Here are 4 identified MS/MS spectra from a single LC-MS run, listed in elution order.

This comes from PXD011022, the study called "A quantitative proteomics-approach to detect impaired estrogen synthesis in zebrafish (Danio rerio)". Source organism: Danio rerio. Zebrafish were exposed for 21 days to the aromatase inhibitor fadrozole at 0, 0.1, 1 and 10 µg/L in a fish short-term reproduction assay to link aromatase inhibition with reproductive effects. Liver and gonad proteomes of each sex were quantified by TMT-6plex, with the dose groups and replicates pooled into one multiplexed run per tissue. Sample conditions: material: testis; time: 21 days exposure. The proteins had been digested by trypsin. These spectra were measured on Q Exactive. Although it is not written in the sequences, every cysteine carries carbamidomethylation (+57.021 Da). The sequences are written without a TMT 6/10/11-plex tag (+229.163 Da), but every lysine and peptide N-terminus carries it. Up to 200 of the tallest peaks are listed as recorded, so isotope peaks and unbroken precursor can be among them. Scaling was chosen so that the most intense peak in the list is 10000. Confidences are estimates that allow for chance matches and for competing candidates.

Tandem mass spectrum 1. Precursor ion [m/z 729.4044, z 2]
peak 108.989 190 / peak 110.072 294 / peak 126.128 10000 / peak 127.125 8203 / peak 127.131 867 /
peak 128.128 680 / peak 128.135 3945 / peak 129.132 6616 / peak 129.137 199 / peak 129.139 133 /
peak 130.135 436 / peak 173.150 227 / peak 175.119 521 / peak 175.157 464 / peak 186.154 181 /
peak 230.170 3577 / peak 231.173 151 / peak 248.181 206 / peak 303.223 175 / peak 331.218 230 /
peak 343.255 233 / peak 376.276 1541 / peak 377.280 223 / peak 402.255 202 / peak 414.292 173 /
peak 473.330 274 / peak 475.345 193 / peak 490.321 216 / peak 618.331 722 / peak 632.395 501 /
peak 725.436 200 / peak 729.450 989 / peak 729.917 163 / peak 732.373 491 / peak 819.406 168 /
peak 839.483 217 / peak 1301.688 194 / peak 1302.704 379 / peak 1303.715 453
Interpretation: TATDNSYVK at M+1 (99%)
Modifications: only the fixed ones
Fragment annotation: reporter 126.128; reporter 127.125; reporter 127.131; reporter 128.128; reporter 128.135; reporter 129.132; reporter 129.137; reporter 129.139; reporter 130.135; whole tag 230.170; whole tag M+1 231.173; a1 303.223; b1 331.218; y1 376.276; y1 M+1 377.280; b2 402.255; y2 475.345; b4 618.331; y4 725.436; b5 732.373; b6 819.406; y5 839.483

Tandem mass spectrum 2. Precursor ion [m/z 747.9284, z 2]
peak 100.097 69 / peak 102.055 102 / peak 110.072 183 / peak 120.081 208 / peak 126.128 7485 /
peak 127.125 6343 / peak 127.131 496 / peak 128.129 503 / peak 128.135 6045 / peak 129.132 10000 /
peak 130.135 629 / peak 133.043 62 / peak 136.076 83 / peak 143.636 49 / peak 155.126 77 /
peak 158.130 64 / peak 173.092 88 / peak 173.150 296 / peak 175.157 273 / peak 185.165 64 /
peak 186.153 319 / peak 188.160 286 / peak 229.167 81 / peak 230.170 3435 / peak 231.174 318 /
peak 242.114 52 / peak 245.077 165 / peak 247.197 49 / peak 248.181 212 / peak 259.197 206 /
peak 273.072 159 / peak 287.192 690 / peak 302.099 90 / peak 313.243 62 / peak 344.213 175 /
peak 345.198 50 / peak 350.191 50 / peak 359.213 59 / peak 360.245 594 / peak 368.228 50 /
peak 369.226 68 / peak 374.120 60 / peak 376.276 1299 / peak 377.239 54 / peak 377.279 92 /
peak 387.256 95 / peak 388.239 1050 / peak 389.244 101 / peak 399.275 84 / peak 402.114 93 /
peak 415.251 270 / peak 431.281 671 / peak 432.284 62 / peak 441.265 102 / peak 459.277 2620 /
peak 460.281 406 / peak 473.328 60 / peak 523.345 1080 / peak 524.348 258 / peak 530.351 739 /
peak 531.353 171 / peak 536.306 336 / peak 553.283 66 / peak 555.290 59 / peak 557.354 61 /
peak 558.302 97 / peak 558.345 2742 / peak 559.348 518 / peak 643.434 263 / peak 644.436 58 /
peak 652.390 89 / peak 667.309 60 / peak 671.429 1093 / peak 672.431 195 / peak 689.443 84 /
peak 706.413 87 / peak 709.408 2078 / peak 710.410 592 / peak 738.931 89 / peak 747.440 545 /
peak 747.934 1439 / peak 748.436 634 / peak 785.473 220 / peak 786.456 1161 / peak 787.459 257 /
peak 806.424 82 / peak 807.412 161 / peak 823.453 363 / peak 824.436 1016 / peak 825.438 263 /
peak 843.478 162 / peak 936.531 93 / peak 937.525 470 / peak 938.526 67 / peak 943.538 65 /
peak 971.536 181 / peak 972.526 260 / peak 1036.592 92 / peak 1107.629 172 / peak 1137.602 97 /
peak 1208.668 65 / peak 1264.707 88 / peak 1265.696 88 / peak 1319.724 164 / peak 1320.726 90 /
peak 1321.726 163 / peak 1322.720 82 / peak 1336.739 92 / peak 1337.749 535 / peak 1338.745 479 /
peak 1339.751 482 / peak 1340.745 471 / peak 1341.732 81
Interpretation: GTAVIN[+0.9840]GEFK (99%)
Modifications: deamidation on N6 | Precursor mass error: -4.9 ppm
Fragment annotation: immonium E 102.055; immonium F 120.081; reporter 126.128; reporter 127.125; reporter 127.131; reporter 128.129; reporter 128.135; reporter 129.132; reporter 130.135; internal TA 173.092; whole tag 230.170; whole tag M+1 231.174; a1 259.197; b1 287.192; internal N[+0.9840]GE 302.099; a2 360.245; y1 376.276; y1 M+1 377.279; b2 388.239; b2 M+1 389.244; a3 431.281; a3 M+1 432.284; b3-H2O 441.265; b3 459.277; b3 M+1 460.281; y2 523.345; y2 M+1 524.348; a4 530.351; a4 M+1 531.353; b4 558.345; b4 M+1 559.348; a5 643.434; a5 M+1 644.436; y3 652.390; b5 671.429; b5 M+1 672.431; y4 709.408; y4 M+1 710.410; precursor-H2O^2 738.931; precursor^2 747.934; precursor^2 M+1 748.436; b6 786.456; b6 M+1 787.459; y5-H2O 806.424; y5-NH3 807.412; y5 824.436; y5 M+1 825.438; b7 843.478; y6 937.525; y6 M+1 938.526; b8 972.526; y7 1036.592; y8 1107.629; y9 1208.668

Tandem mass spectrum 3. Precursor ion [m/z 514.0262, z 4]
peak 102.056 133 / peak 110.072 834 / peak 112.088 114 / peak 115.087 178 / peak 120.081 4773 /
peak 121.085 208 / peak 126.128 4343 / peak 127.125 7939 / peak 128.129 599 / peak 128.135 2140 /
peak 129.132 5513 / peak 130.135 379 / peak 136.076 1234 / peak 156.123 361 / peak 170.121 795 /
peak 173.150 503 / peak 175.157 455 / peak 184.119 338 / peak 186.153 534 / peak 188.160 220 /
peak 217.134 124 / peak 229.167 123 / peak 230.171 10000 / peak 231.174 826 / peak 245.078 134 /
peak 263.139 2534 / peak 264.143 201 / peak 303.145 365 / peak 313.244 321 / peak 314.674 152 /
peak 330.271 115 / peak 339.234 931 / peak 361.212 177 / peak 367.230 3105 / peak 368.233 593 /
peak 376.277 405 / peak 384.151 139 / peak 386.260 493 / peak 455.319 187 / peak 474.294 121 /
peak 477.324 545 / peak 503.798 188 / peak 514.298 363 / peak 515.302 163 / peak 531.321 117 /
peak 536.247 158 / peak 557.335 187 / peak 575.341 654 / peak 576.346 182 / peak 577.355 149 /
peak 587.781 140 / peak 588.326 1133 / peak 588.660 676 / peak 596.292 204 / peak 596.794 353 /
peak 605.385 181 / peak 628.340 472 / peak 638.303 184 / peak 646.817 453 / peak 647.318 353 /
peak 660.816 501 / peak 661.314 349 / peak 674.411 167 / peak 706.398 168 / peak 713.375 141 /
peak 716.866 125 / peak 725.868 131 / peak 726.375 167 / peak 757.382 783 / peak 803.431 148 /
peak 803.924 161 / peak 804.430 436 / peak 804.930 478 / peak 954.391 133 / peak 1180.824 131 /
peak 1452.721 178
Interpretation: HFNEYRDELKPF (99%)
Modifications: only the fixed ones | Precursor mass error: -3.8 ppm | Source protein: Apolipoprotein A-Ib (apoa1b, A0A0R4IKF0)
Fragment annotation: immonium E 102.056; immonium H 110.072; immonium R-NH3 112.088; immonium F 120.081; immonium F M+1 121.085; reporter 126.128; reporter 127.125; reporter 128.129; reporter 128.135; reporter 129.132; reporter 130.135; immonium Y 136.076; b1^2 184.119; whole tag 230.171; whole tag M+1 231.174; internal DE 245.078; y2 263.139; y2 M+1 264.143; b3^2 314.674; a1 339.234; b1 367.230; b1 M+1 368.233; internal KP 455.319; b7-NH3^2 587.781; b7^2 596.292; b3 628.340; b8^2 660.816; b8^2 M+1 661.314; b4 757.382

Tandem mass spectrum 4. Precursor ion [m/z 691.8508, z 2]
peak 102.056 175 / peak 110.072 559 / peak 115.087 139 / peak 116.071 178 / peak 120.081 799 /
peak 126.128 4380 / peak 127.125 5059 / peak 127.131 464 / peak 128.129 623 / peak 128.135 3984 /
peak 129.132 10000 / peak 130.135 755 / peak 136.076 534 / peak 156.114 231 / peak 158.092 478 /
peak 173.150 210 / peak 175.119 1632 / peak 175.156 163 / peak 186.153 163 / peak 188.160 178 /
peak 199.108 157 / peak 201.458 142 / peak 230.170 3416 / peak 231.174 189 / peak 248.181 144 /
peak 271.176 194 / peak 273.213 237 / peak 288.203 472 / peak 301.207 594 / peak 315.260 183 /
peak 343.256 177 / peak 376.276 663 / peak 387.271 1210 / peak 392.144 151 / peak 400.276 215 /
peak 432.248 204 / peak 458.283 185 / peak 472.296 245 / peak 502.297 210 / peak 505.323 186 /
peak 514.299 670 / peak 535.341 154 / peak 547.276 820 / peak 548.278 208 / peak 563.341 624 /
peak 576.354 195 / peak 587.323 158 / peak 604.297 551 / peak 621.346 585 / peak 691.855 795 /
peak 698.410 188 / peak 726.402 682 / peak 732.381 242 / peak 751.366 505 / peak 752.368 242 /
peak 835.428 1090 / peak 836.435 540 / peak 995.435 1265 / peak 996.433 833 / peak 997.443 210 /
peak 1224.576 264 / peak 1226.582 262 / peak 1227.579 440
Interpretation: AMDGFEDVIR at M+1 (99%)
Modifications: only the fixed ones | Source protein: Mitochondrial import receptor subunit TOM70 (tomm70a, Q6PBY6)
Fragment annotation: immonium E 102.056; immonium F 120.081; reporter 126.128; reporter 127.125; reporter 127.131; reporter 128.129; reporter 128.135; reporter 129.132; reporter 130.135; y1-NH3 158.092; y1 175.119; whole tag 230.170; whole tag M+1 231.174; y2-NH3 271.176; a1 273.213; y2 288.203; b1 301.207; y3 387.271; internal FED 392.144; b2 432.248; y4 502.297; b3 547.276; b3 M+1 548.278; b4 604.297; b5 751.366; b5 M+1 752.368; y7 835.428; y7 M+1 836.435; b7 995.435; b7 M+1 996.433; b7 M+2 997.443